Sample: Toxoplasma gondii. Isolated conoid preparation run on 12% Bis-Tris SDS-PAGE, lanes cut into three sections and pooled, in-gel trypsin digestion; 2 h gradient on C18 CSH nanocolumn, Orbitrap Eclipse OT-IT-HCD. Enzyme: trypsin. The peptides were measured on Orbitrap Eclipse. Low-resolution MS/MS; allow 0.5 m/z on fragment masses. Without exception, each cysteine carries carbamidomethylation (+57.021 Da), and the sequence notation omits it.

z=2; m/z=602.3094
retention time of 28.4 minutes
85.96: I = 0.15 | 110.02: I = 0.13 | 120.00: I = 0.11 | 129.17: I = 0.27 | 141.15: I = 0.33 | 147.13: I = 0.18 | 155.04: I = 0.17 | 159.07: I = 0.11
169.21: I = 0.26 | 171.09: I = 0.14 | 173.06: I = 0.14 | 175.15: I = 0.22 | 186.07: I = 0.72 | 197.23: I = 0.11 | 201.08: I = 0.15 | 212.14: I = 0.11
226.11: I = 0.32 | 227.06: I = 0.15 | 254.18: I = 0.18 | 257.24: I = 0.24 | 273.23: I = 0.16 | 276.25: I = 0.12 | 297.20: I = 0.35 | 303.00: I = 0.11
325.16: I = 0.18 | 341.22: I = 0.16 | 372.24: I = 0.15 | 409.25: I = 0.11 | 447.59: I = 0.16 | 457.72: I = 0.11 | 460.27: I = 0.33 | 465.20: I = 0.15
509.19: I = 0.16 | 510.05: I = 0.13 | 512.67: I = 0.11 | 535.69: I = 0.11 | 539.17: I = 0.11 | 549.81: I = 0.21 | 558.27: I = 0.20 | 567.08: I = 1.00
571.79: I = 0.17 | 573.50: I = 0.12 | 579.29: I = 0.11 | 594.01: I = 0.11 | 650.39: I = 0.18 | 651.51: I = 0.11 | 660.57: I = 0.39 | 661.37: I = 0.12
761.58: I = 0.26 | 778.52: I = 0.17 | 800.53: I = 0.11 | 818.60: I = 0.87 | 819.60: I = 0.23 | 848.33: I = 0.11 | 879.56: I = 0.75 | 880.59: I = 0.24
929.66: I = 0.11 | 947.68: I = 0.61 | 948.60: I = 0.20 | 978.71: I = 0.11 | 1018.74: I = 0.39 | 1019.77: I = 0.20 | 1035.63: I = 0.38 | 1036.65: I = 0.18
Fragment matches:
175.15: y1
579.29: y4
650.39: y5
778.52: y6
879.56: y7
978.71: y8
1035.63: y9
567.08: y10(2+)
169.21: b2
226.11: b3
325.16: b4
141.15: a2
297.20: a4
120.00: immonium F
880.59: y7 isotope
1036.65: y9 isotope
Sequence: APGVTQAEFQR
Certainty: 0.99
Error: -0.1 ppm | Bonds covered: 8 of 10 | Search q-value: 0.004 | Protein match: SAC3/GANP family protein (TGME49_250830, A0A125YZ84) | Position in protein: 2-12 | Protein's organism: Toxoplasma gondii | Precursor neutral mass: 1202.604 Da | Order not fixed by the main ion series: E8-Q10